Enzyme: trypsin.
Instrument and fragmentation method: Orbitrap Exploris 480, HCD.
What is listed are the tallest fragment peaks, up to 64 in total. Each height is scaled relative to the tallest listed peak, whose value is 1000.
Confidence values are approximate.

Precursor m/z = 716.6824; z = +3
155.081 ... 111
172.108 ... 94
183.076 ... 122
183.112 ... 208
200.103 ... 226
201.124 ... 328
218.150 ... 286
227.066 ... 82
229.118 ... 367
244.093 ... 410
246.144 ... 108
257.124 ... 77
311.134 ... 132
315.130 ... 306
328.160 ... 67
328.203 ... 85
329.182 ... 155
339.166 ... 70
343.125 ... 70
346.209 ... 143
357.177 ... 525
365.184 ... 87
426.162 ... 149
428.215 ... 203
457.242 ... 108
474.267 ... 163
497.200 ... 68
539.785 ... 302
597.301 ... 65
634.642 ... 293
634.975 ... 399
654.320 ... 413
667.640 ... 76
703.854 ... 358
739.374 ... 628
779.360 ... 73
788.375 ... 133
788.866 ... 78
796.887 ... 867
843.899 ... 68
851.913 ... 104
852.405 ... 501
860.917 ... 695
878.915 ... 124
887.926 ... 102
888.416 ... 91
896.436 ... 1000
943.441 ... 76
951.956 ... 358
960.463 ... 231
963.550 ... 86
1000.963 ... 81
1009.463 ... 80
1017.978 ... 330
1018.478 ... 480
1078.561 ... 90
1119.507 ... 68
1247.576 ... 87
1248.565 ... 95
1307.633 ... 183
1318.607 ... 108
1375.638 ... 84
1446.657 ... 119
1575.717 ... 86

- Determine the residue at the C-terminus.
  That is lysine (K).

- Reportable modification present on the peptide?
  No, none.

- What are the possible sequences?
  LDQAQDAVNDDRSFVQQAK 0.99

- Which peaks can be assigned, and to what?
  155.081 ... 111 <n/a>
172.108 ... 94 <internal QA-CO>
183.076 ... 122 <n/a>
183.112 ... 208 <n/a>
200.103 ... 226 <internal QA>
201.124 ... 328 <a2>
218.150 ... 286 <y2>
227.066 ... 82 <n/a>
229.118 ... 367 <b2>
244.093 ... 410 <internal DQ>
246.144 ... 108 <n/a>
257.124 ... 77 <internal QQ>
311.134 ... 132 <n/a>
315.130 ... 306 <internal DQA>
328.160 ... 67 <internal QAQ>
328.203 ... 85 <n/a>
329.182 ... 155 <a3>
339.166 ... 70 <b3-H2O>
343.125 ... 70 <n/a>
346.209 ... 143 <y3>
357.177 ... 525 <b3>
365.184 ... 87 <n/a>
426.162 ... 149 <n/a>
428.215 ... 203 <b4>
457.242 ... 108 <y4-NH3>
474.267 ... 163 <y4>
497.200 ... 68 <n/a>
539.785 ... 302 <y9++>
597.301 ... 65 <y10++>
634.642 ... 293 <n/a>
634.975 ... 399 <n/a>
654.320 ... 413 <y11++>
667.640 ... 76 <n/a>
703.854 ... 358 <y12++>
739.374 ... 628 <y13++>
779.360 ... 73 <n/a>
788.375 ... 133 <y14-NH3++>
788.866 ... 78 <n/a>
796.887 ... 867 <y14++>
843.899 ... 68 <n/a>
851.913 ... 104 <y15-H2O++>
852.405 ... 501 <y15-NH3++>
860.917 ... 695 <y15++>
878.915 ... 124 <n/a>
887.926 ... 102 <y16-NH3++>
888.416 ... 91 <n/a>
896.436 ... 1000 <y16++>
943.441 ... 76 <n/a>
951.956 ... 358 <y17-NH3++>
960.463 ... 231 <y17++>
963.550 ... 86 <n/a>
1000.963 ... 81 <n/a>
1009.463 ... 80 <y18-NH3++>
1017.978 ... 330 <y18++>
1018.478 ... 480 <y18++ M+1>
1078.561 ... 90 <y9>
1119.507 ... 68 <n/a>
1247.576 ... 87 <n/a>
1248.565 ... 95 <n/a>
1307.633 ... 183 <y11>
1318.607 ... 108 <n/a>
1375.638 ... 84 <n/a>
1446.657 ... 119 <n/a>
1575.717 ... 86 <b14>

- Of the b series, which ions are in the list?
  b2, b3, b4 and b14.

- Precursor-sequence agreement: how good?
  The calculated value is m/z 716.6821, and the resulting error is +0.5 ppm.

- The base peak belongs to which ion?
  At m/z 896.436: y16++, corresponding to the last 16 residues (AQDAVNDDRSFVQQAK), charge 2+.

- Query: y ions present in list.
  y2, y3, y4, y9, y10, y11, y12, y13, y14, y15, y16, y17 and y18.